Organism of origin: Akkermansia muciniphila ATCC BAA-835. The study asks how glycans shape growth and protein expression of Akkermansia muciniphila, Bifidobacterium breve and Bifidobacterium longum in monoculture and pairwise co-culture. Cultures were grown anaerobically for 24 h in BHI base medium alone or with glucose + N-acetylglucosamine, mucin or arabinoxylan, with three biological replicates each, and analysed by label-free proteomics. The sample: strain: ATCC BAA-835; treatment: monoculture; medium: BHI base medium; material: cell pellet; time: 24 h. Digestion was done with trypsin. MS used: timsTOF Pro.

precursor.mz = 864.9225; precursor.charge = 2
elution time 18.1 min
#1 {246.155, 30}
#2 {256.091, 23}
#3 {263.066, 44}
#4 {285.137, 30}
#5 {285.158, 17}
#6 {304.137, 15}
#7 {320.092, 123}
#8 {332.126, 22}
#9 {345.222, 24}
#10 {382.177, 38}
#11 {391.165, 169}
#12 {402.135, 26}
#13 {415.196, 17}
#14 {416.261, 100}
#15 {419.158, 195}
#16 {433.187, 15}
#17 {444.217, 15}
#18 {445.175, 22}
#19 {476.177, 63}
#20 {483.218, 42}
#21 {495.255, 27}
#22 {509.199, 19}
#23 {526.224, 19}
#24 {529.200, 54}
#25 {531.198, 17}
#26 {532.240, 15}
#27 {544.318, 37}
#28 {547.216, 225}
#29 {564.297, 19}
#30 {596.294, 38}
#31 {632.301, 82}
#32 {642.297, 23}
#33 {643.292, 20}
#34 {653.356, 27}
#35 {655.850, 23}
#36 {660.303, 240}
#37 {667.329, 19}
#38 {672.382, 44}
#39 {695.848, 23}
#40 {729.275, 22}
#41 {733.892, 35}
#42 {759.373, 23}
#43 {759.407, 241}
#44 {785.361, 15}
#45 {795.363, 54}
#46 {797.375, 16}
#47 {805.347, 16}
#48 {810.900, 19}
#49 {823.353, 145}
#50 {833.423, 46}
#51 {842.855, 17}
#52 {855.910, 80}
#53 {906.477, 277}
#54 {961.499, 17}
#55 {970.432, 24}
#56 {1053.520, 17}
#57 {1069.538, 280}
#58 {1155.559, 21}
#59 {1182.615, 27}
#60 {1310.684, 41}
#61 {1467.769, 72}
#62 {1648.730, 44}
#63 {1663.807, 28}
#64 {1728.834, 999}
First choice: DM(ox)GVGALYFSQQAVAR (confidence 0.99)
Modified residues: oxidation on M2
Mass error: +0.2 ppm
Share of listed intensity explained: 84%
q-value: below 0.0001
Organism: Akkermansia muciniphila
Measured neutral mass: 1727.830 Da
Residues whose order the peaks leave open: D1-M2, A15-R16
Identified fragments:
ion	m/z
y2	246.16
y3	345.22
y4	416.26
y5	544.32
y6	672.38
y7	759.41
y8	906.48
y9	1069.54
y10	1182.62
y12	1310.68
y12++	655.85
y14++	733.89
b2	263.07
b3	320.09
b4	419.16
b5	476.18
b6	547.22
b7	660.30
b8	823.35
b9	970.43
b3-CH4SO	256.09
b6-CH4SO	483.22
b6-H2O	529.20
b7-H2O	642.30
b8-H2O	805.35
a4	391.17
a7	632.30
a8	795.36
p-H2O++	855.91
p	1728.83
int(SQQA)	415.20
int(ALYF)	495.26
int(YFSQ)	526.22